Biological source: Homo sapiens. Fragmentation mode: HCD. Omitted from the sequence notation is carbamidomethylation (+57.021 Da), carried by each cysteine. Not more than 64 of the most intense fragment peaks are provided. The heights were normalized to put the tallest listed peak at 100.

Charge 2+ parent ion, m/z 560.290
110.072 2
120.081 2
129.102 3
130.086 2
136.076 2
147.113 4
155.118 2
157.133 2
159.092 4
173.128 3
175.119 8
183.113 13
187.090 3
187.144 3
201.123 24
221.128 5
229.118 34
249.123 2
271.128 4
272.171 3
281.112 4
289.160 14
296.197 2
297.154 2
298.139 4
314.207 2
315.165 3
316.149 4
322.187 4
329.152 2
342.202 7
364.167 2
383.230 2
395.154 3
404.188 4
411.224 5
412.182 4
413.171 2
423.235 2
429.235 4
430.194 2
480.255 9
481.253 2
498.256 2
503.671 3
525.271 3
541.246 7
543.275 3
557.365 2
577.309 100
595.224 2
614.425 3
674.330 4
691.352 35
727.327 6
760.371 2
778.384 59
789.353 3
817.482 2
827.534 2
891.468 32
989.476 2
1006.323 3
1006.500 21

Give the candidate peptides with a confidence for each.
LDLSNPGTFR 0.90

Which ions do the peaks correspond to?
120.081 (immonium F) | 175.119 (y1+) | 201.123 (a2+) | 221.128 (int(TF-CO)) | 229.118 (b2+) | 249.123 (int(TF)) | 289.160 (y5++) | 297.154 (int(LSN-H2O)) | 298.139 (int(DLS-H2O)) | 314.207 (a3+) | 315.165 (int(LSN)) | 316.149 (int(DLS)) | 322.187 (y2+) | 342.202 (b3+) | 411.224 (b4-H2O+) | 423.235 (y3+) | 429.235 (b4+) | 430.194 (int(DLSN)) | 480.255 (y4+) | 525.271 (b5-H2O+) | 543.275 (b5+) | 577.309 (y5+) | 674.330 (y6-NH3+) | 691.352 (y6+) | 760.371 (y7-H2O+) | 778.384 (y7+) | 891.468 (y8+) | 989.476 (y9-NH3+) | 1006.500 (y9+)

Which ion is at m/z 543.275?
Peak at m/z 543.275, assigned b5+: the first 5 residues (LDLSN), charge 1+.